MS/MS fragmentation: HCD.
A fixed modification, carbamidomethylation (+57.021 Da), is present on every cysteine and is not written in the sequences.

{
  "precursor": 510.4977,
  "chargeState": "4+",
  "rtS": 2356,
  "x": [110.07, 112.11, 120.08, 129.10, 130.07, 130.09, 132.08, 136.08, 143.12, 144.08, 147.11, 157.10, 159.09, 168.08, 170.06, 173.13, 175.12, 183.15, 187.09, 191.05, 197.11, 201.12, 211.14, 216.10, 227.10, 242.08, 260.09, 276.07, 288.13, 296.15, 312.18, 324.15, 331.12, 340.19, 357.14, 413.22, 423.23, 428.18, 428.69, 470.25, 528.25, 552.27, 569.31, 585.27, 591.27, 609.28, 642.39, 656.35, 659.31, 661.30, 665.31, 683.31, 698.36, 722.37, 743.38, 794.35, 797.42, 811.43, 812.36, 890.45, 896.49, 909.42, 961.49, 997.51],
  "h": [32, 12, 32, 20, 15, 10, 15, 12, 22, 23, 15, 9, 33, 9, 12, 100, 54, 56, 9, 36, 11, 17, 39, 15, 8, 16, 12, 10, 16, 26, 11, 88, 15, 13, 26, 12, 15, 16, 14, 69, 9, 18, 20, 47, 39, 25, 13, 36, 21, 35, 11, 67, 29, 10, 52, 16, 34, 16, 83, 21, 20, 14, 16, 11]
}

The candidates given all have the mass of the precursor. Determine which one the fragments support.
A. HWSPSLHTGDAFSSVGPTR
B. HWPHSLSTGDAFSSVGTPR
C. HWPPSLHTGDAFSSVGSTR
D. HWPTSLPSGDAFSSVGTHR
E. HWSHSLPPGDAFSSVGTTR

D

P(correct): 0.99
Peak annotations:
| m/z | ion |
|---|---|
| 173.13 | internal SL-CO |
| 324.15 | b2 |
| 470.25 | y4 |
| 683.31 | b13-H2O^2 |
| 183.15 | internal LP-CO |
| 175.12 | y1 |
| 743.38 | y7 |
| 211.14 | internal LP |
| 591.27 | b5-H2O |
| 656.35 | y6 |
| 159.09 | imm. W |
| 110.07 | imm. H |
| 120.08 | imm. F |
| 357.14 | internal PSGD |
| 296.15 | a2 |
| 609.28 | b5 |
| 890.45 | y8 |
| 659.31 | y13^2 |
| 129.10 | internal VG-CO |
| 569.31 | y5 |
| 201.12 | internal SL |
| 961.49 | y9 |
| 428.18 | internal PSGDA |
| 242.08 | internal SGD-H2O |
| 331.12 | internal SGDA |
| 260.09 | internal SGD |
| 413.22 | y3 |
| 312.18 | y2 |
| 722.37 | b6 |
| 157.10 | internal VG |